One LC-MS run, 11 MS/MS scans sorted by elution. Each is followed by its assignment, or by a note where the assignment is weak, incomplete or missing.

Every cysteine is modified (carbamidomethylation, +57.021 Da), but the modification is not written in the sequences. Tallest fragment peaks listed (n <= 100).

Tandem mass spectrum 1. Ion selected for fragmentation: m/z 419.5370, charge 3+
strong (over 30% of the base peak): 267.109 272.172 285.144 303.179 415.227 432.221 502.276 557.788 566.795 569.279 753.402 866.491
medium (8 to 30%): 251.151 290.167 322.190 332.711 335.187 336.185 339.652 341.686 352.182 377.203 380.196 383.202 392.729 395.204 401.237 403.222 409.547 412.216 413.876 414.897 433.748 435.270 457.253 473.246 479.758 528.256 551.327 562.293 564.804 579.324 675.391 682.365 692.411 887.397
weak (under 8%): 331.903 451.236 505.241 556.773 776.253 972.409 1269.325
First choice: no peptide assigned

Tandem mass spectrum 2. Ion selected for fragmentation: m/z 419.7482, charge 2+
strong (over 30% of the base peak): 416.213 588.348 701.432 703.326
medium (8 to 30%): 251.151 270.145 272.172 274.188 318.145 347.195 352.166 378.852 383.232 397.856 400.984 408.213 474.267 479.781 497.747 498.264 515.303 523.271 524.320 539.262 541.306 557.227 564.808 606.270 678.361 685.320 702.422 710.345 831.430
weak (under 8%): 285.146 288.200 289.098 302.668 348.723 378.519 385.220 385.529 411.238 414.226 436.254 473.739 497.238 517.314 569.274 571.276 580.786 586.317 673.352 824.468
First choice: HLATQLR 60%
Peak labels:
- 251.151: b2
- 288.200: y2
- 411.238: parent-NH3++
- 517.314: y4
- 588.348: y5
- 701.432: y6

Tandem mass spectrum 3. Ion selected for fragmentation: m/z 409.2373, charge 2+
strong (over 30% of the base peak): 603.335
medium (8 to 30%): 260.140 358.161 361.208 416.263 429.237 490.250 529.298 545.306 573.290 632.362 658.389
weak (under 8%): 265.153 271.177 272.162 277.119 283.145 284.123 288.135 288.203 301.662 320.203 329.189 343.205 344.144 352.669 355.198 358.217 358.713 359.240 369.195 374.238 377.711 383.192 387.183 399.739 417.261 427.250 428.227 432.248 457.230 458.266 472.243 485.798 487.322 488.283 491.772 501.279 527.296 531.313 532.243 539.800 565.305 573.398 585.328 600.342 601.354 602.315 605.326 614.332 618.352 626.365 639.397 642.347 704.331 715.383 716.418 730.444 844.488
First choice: TIIEDVK 60%
Peak labels:
- 344.144: int(EDV)
- 358.161: int(IED)
- 358.713: y6++
- 361.208: y3
- 457.230: int(IEDV)
- 472.243: y4-H2O
- 490.250: y4
- 585.328: y5-H2O
- 603.335: y5
- 716.418: y6

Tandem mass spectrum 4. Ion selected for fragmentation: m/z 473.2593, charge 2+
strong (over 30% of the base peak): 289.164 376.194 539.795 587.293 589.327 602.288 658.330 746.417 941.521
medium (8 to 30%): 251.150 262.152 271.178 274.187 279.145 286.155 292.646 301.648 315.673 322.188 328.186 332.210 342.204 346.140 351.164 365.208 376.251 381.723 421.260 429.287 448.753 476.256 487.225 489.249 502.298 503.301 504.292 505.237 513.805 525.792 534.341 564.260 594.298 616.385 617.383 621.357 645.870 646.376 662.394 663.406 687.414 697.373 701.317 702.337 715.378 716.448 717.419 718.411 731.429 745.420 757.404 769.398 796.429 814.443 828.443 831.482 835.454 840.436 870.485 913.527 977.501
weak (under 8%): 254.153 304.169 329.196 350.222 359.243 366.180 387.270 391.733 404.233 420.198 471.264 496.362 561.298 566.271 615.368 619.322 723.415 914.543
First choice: none found
Part of the spectrum fits: AFRPDAVAIHVLPESGGR, 4+, precursor 473.76. Ions: y3 289.164, y4 376.194, y5 505.237, b5 587.293, y6 602.288, b6 658.330, y7 715.378, b7 757.404, y8 814.443, b9 941.521

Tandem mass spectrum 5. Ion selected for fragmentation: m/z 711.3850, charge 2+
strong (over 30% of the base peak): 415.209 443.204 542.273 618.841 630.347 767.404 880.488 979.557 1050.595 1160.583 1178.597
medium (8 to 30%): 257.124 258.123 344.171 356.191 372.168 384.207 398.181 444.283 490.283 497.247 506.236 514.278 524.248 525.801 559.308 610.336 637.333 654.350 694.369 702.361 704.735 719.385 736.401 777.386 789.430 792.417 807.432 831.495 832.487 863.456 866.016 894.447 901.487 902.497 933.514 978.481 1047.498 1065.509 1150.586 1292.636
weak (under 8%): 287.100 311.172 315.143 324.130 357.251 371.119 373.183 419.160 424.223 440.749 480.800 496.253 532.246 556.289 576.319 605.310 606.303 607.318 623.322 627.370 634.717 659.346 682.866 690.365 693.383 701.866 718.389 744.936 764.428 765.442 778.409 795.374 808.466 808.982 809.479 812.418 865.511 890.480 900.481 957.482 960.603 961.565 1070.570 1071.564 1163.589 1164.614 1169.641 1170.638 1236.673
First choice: not identified

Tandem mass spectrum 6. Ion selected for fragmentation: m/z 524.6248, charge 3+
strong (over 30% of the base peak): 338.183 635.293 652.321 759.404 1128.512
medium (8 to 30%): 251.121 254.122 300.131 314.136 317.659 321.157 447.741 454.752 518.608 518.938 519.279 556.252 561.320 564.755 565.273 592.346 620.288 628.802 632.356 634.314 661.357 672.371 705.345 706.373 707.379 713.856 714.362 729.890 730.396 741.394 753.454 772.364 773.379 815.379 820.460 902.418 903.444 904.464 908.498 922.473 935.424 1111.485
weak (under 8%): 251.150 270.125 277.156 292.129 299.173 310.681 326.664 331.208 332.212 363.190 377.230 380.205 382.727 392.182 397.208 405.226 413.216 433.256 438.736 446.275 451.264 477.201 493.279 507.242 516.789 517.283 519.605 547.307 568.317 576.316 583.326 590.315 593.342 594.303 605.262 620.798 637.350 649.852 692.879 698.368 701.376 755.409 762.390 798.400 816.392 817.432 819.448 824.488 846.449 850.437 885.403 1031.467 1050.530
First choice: LGQIEKELANLSEK 40%
Peak labels:
- 299.173: b3
- 363.190: y3
- 447.741: b8-NH3++
- 590.315: y5
- 637.350: y11++
- 661.357: y6
- 692.879: y12-NH3++
- 701.376: y12++
- 729.890: y13++
- 730.396: y13++ M+1
Another precursor seems to contribute: FGLKPESYQWYR, 3+, precursor 525.26. Ions: y2 338.183, b4 446.275, y4 652.321, b6 672.371, b7 759.404, y5 815.379, y6 902.418, b8 922.473, b9 1050.530, y8 1128.512

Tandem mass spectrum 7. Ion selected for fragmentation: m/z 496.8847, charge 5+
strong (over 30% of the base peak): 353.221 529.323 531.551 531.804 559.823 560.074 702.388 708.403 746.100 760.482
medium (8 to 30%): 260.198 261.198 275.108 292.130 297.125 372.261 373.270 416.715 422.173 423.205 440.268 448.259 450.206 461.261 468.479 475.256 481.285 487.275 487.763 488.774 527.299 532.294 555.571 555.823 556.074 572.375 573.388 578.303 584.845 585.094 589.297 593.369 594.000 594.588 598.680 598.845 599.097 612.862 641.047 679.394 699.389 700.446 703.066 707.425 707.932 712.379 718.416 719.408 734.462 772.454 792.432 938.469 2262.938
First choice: not identified

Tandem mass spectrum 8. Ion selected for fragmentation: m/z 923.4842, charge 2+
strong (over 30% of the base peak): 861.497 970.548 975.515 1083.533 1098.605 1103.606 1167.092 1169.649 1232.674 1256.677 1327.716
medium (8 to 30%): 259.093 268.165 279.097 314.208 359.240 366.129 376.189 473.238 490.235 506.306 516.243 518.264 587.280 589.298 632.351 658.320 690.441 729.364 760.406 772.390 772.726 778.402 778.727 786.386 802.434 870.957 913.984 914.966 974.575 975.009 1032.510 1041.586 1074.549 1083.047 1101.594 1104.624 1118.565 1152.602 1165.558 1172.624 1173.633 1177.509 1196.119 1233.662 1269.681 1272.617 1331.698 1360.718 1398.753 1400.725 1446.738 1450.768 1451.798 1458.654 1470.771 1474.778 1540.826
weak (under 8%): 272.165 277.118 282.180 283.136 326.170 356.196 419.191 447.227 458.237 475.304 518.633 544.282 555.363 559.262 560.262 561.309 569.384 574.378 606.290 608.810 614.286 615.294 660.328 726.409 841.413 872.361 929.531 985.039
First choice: unidentified

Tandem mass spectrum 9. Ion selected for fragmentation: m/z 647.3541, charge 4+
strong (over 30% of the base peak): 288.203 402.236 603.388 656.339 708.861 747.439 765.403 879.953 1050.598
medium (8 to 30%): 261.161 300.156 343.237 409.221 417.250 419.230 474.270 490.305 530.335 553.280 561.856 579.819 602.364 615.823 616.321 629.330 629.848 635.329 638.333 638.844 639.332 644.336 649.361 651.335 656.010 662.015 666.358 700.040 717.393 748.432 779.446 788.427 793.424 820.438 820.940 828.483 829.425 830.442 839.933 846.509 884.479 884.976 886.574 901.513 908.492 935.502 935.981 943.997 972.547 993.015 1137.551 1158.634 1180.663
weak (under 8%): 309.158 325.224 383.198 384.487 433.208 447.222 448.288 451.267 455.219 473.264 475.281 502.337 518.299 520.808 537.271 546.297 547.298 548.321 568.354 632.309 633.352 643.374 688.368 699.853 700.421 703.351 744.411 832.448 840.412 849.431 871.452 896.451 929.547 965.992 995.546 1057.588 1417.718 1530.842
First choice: unidentified

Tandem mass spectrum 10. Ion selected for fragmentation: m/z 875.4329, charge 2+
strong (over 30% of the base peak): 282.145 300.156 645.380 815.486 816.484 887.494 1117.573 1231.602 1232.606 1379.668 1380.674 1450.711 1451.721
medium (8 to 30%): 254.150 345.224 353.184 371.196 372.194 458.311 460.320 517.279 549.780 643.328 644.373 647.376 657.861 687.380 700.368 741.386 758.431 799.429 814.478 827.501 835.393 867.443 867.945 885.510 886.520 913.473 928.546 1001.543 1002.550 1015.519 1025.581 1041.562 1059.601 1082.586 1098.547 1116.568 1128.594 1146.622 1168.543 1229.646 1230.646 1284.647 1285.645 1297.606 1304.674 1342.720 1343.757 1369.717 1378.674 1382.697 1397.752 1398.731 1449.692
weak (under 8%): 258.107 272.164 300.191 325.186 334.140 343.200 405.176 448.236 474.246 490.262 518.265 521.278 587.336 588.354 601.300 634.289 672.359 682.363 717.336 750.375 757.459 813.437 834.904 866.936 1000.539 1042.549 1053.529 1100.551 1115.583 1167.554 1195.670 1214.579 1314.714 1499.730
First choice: no confident match
Part of the spectrum fits: EGIAFDDDAGLGELLGR, 2+, precursor 874.43. Ions: b3 300.156, y3 345.224, b4 371.196, y4 458.311, b5 518.265, y6 644.373, y7 757.459, y8 814.478, y9 885.510, y10 1000.539

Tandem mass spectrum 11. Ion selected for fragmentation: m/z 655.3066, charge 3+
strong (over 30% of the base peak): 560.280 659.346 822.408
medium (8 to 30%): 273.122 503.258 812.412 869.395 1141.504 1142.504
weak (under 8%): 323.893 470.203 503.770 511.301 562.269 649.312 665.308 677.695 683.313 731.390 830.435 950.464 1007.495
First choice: NAHSATTWSGQYVGGAEAR with an M+1 precursor 90%
PTMs: none
Elemental formula: C83H123N27O29
Theoretical neutral mass: 1961.8980 Da
Matched intensity: 85%
Peak labels:
- 273.122: int(SGQ)
- 470.203: b9-NH3++
- 503.258: y5
- 560.280: y6
- 659.346: y7
- 665.308: b7-H2O
- 683.313: b7
- 822.408: y8
- 869.395: b8
- 950.464: y9
- 1007.495: y10
- 1141.504: b11
- 1142.504: b11 M+1

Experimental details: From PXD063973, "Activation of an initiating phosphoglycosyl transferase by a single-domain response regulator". This sample is of Myxococcus xanthus DK 1622 origin. Sample details: strain: DK1622 background; material: cells. The peptides result from digestion with trypsin. These are HCD spectra acquired on Orbitrap Exploris 480.